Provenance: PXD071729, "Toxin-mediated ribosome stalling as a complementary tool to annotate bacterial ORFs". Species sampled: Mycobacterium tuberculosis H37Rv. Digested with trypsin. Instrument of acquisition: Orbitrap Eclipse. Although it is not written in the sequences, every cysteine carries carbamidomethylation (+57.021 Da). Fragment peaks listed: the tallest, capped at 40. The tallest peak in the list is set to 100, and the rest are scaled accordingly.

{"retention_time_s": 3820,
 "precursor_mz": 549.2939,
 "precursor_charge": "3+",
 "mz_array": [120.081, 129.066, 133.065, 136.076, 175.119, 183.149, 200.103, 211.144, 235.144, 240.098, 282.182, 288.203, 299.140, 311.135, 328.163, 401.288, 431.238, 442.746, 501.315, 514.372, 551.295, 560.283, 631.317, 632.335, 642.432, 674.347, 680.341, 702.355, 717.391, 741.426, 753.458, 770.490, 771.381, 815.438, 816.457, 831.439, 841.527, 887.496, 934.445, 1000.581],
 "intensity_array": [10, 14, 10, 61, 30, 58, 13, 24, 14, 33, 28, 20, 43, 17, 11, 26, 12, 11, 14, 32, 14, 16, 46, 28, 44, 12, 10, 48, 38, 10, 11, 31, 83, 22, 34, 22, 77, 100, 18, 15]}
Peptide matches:
1. KSTPFAAQLAAENAAR, probable, 90%
PTMs: none; Molecular formula: C71H116N22O23; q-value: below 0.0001; Protein: Small ribosomal subunit protein uS11 (rpsK, P9WH65); Location: 67-82; Precursor neutral mass: 1644.860 Da; Residues whose order the peaks leave open: K1-Q8, N13-A15
Assigned peaks: 702.355 (y7), 631.317 (y6), 175.119 (y1), 831.439 (b8), 815.438 (y8), 560.283 (y5), 431.238 (y4), 120.081 (Imm-F)
Apparently also in the isolation window: EQAQQLLLR (2+, m/z 549.82): 288.203 (y2), 401.288 (y3), 514.372 (y4), 642.432 (y5), 770.490 (y6), 841.527 (y7)